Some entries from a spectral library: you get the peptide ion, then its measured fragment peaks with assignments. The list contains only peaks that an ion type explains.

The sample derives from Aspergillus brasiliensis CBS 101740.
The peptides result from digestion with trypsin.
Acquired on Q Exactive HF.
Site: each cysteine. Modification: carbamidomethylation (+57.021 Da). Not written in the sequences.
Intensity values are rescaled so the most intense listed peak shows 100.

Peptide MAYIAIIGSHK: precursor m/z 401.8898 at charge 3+
86.097 -> 100 <imm(L/I)>; 104.053 -> 19 <imm(M)>
110.071 -> 15 <imm(H)>; 129.102 -> 16 <y1-H2O+>
136.076 -> 36 <imm(Y)>; 175.089 -> 13 <a2+>
203.084 -> 13 <b2+>; 207.112 -> 18 <internal AY-CO>
235.108 -> 15 <internal AY>; 348.189 -> 10 <internal AYI>
366.147 -> 12 <b3+>; 428.225 -> 30 <y4+>
541.308 -> 33 <y5+>; 725.432 -> 12 <y7+>
Match probability: 99%